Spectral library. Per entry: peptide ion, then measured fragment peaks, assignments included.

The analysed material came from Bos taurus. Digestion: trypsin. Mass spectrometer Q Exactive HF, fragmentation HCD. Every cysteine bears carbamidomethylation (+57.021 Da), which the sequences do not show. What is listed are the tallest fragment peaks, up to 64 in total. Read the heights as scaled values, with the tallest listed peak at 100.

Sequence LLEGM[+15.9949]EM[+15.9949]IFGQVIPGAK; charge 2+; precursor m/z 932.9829
147.113;9 y1+,
155.082;3,
173.128;4,
175.118;3,
199.180;17 a2+,
213.087;4,
216.349;19,
218.150;9 y2+,
226.118;8 internal-PGA,
227.175;12 b2+,
244.129;3,
270.108;10,
275.172;5 y3+,
284.123;5,
304.113;8,
313.152;4,
316.098;4,
331.234;6,
341.146;8,
354.214;4 y4-H2O+,
355.162;3,
372.224;100 y4+,
372.279;3,
383.190;3,
408.225;3,
412.184;7,
436.220;3,
447.191;3 internal-LEGM[+15.9949],
454.230;5,
459.292;10,
478.266;5,
485.311;10 y5+,
496.282;4,
497.274;4,
507.253;3,
522.294;3,
525.269;12,
592.172;3,
610.354;4,
620.337;3,
622.285;3,
638.351;11,
671.373;38,
751.435;3,
769.456;9 y8+,
786.397;5,
787.412;4,
836.350;3 b7+,
887.449;17,
888.440;5,
916.526;12 y9+,
949.422;3,
1000.529;7,
1029.611;6 y10+,
1097.529;3,
1114.574;22,
1176.635;4 y11+,
1194.637;3,
1227.649;12,
1298.689;8,
1305.692;3 y12+,
1306.657;3,
1380.652;3 b12+,
1639.831;3
How sure: confident

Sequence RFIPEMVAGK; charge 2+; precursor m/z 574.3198
141.102;11,
147.113;99 y1+,
155.082;13,
157.133;20,
173.092;10,
175.119;35,
185.128;13,
186.124;38 y2-H2O+,
187.145;21,
199.109;12,
199.180;22,
201.124;12,
204.134;69 y2+,
207.112;14,
213.087;15,
217.020;100,
242.251;11,
248.160;14,
258.144;11 y3-NH3+,
272.172;18,
275.171;60 y3+,
292.127;11,
304.117;37,
460.251;12,
643.353;45 b5+,
644.365;21,
672.323;16,
731.375;13 y7+,
742.799;11,
774.393;62 b6+,
780.400;13,
809.977;11,
844.474;12,
845.468;30 a7+,
873.462;40 b7+,
874.454;16,
944.492;30 b8+,
945.510;22
How sure: confident

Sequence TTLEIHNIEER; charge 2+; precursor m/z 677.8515
143.118;59,
147.112;25,
148.342;12,
159.091;69,
169.098;16,
171.113;30,
175.120;50 y1+,
183.113;15,
185.092;21 b2-H2O+,
187.086;12,
201.124;13,
203.103;21 b2+,
216.350;24,
216.370;100,
216.410;14,
228.135;28,
252.134;35,
262.141;18,
267.730;10,
270.145;33,
274.118;25,
280.677;10,
286.139;58,
288.204;14,
297.187;12,
298.177;31 b3-H2O+,
302.115;26,
304.129;45,
304.164;17 y2+,
311.372;11,
319.170;13,
341.217;18,
351.202;29,
369.215;14,
372.190;16,
390.201;11 y6-H2O++,
408.152;32,
425.178;44,
444.220;18,
445.231;21 b4+,
493.266;14,
493.779;14,
494.247;11,
494.789;12,
510.270;11,
538.262;24,
553.262;21,
654.310;29,
660.337;36 y5+,
702.377;72,
703.381;79,
725.343;23,
782.368;90,
797.388;65 y6+,
815.461;31,
816.464;53,
883.414;95,
910.475;25 y7+,
985.532;95,
1039.515;19 y8+,
1069.499;23,
1184.513;30
How sure: confident